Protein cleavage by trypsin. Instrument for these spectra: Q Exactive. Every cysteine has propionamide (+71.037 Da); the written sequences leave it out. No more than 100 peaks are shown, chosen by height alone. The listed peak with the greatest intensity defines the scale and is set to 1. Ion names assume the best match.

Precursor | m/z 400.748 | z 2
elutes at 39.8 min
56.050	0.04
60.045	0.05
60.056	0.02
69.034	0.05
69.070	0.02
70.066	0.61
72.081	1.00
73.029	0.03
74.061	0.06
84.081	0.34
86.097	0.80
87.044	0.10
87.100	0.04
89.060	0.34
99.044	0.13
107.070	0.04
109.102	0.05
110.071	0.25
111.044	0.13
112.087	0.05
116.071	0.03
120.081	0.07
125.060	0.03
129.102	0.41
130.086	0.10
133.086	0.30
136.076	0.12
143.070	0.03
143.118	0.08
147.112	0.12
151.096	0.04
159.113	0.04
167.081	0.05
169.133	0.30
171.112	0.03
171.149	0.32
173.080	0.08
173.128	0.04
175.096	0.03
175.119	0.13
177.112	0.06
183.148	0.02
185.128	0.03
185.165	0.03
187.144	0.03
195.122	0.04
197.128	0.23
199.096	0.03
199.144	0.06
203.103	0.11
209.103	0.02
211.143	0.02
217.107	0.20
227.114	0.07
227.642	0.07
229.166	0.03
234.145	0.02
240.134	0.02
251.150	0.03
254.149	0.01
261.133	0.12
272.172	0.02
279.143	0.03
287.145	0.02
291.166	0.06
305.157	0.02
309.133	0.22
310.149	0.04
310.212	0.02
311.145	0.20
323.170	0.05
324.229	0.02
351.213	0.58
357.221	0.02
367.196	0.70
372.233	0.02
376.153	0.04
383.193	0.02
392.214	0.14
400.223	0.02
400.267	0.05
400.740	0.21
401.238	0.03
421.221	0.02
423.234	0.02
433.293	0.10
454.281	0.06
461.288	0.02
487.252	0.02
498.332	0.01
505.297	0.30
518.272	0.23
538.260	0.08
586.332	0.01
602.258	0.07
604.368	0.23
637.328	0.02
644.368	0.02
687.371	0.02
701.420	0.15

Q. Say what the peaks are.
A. 147.112 is y1 +K | 234.145 is y2 +S | 291.166 is y3 +G | 392.214 is y4 +T | 505.297 is y5 +I | 604.368 is y6 +V | 701.420 is y7 +P | 351.213 is y7(2+) | 197.128 is b2 +VP | 129.102 is y1-H2O | 130.086 is y1-NH3 | 169.133 is a2 | 310.212 is internal-PVI | 60.045 is imm S | 70.066 is imm P | 72.081 is imm V | 74.061 is imm T | 84.081 is imm K-NH3 | 86.097 is imm L/I | 87.100 is imm L/I M+1

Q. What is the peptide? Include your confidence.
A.
1. VPVITGSK [99%]

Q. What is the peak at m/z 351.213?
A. Assignment for m/z 351.213: y7(2+), i.e. the last 7 residues (PVITGSK), charge 2+.

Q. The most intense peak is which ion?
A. Ion: imm V. m/z: 72.081. Corresponds to the immonium ion of valine.